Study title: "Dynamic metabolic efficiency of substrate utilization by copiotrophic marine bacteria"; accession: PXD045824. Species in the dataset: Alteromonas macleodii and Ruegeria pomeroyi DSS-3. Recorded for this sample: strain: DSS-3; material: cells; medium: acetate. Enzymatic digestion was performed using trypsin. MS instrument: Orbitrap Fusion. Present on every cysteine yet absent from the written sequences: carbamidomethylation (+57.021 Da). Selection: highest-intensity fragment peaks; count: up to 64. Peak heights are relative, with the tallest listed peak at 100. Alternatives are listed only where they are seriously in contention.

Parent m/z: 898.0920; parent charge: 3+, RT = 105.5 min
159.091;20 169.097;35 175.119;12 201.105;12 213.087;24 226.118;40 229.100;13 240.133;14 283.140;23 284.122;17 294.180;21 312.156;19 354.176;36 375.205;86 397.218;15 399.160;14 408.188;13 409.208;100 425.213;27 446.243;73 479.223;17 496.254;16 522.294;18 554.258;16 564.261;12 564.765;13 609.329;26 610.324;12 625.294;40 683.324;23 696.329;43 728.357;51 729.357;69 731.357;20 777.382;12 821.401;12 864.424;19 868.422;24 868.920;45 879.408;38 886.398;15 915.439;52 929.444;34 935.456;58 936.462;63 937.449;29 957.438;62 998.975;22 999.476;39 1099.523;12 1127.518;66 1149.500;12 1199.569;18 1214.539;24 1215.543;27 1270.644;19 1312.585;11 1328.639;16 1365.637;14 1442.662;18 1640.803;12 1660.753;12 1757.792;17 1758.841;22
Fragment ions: y3 at 375.21, y4 at 446.24, y7 at 729.36, y8 at 915.44, y10 at 1127.52, y10++ at 564.26, y11 at 1214.54, y15 at 1660.75, y16++ at 879.41, y19++ at 998.98, b2 at 169.10, b4 at 354.18, b5 at 425.21, b6 at 496.25, b7 at 625.29, b8 at 696.33, b10 at 864.42, b11 at 935.46, b15 at 1365.64, b5-NH3 at 408.19, b6-NH3 at 479.22, a5 at 397.22, internal-PM-CO at 201.11, internal-PD at 213.09, internal-PQ at 226.12, internal-PM at 229.10, internal-APA at 240.13, internal-PQG at 283.14, internal-PAD at 284.12, internal-PPV at 294.18, internal-PQGAAE at 554.26, immonium W at 159.09, y10++ M+1 at 564.77, b11 M+1 at 936.46, y19++ M+1 at 999.48, y11 M+1 at 1215.54
Peptide call: APQGAAEAPAAPPVDLSPDWPADAPMK with a sodium ion in place of a proton (+21.982 Da) (unlocalised), 90%
Taxon: Ruegeria pomeroyi; Observed mass: 2691.254 Da